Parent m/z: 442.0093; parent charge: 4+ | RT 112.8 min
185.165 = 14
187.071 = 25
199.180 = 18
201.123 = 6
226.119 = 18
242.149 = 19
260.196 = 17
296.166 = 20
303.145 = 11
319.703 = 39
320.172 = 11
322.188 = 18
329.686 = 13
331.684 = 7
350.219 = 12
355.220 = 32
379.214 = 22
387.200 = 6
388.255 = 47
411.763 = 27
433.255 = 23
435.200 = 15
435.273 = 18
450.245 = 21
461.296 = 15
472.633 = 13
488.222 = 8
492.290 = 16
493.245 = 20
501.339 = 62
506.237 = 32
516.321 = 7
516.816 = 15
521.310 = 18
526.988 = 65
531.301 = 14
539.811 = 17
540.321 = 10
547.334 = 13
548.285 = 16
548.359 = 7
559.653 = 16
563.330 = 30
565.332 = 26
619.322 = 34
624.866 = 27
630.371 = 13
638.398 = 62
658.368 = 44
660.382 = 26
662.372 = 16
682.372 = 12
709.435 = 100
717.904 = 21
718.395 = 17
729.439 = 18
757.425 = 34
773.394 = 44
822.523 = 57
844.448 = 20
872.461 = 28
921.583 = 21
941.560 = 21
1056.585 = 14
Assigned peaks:
260.196 y2 +LK
388.255 y4 +GA
501.339 y5 +L
638.398 y6 +H
319.703 y6 2+
709.435 y7 +A
355.220 y7 2+
822.523 y8 +L
411.763 y8 2+
921.583 y9 +V
461.296 y9 2+
472.633 y13 3+
526.988 y14 3+ +Y
565.332 y15 3+ +D
187.071 b2 +AD
506.237 b4 +YR
619.322 b5 +L
1056.585 b9
516.816 y10-NH3 2+
488.222 b4-H2O
226.119 PQ internal
242.149 LGA internal
320.172 YR internal
322.188 LAH internal
433.255 YRL internal
435.200 DYR internal
435.273 LAHL internal
548.285 DYRL internal
ID: ADYRLPQVLAHLGALK [0.99]
Molecular formula: C81H133N23O21 | Mass error: +2.0 ppm | Share of listed intensity explained: 56% | Bonds covered: 12 of 15 | From protein: Queuosine 5'-phosphate N-glycosylase/hydrolase (QNG1, Q5T6V5) | Protein positions: 238-253 | Species: Homo sapiens | Stretches of unproven order: P6-Q7, G13-A14, L15-K16

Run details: This sample is of Homo sapiens origin. Conditions of this sample: run type: fraction series; material: cell lysate tryptic digest; method: 2D SCX-RP UHPLC-MS/MS, long gradients; fraction: SCX 500 mM salt step. Acquired with HCD fragmentation.